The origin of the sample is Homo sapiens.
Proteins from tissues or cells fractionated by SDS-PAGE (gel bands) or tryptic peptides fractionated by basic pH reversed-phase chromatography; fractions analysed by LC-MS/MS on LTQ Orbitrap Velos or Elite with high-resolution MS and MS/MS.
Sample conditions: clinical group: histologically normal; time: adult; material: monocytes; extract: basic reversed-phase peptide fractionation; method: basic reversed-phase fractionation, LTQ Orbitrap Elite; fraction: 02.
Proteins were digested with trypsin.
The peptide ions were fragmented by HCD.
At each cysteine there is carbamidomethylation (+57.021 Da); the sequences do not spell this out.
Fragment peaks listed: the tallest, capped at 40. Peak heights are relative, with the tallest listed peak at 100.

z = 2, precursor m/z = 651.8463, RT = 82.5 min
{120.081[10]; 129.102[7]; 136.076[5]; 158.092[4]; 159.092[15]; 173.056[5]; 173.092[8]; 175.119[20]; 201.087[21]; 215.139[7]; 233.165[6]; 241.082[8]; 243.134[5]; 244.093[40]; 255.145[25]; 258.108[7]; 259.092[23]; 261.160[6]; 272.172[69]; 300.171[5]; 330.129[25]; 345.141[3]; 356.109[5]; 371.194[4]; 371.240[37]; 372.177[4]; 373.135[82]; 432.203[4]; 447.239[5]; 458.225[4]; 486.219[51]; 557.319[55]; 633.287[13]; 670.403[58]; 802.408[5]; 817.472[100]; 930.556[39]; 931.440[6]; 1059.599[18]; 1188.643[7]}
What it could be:
* (+43.01)-AEELFLWVPR [99%]
Formula: C62H91N15O16
Explained intensity: 88%
Backbone bonds with an ion: 9 of 9
Protein match: Actin-histidine N-methyltransferase (SETD3, Q86TU7)
Location: 116-125
Neutral mass: 1301.678 Da
Order not fixed by the main ion series: none
Fragment ions:
* 817.47 = y6
* 373.14 = b3
* 272.17 = y2
* 670.40 = y5
* 557.32 = y4
* 486.22 = b4
* 244.09 = b2
* 930.56 = y7
* 371.24 = y3
* 255.15 = y2-NH3
* 259.09 = int(EE)
* 175.12 = y1
* 1059.60 = y8
* 159.09 = imm W
* 633.29 = b5
* 120.08 = imm F
* 241.08 = int(EE-H2O)
* 215.14 = int(EL-CO)
* 1188.64 = y9
* 233.17 = int(LF-CO)
* 261.16 = int(LF)
* 447.24 = int(FLW)
* 300.17 = int(LW)
* 243.13 = int(EL)
* 372.18 = int(EEL)
* 158.09 = y1-NH3
* 458.23 = a4
* 345.14 = a3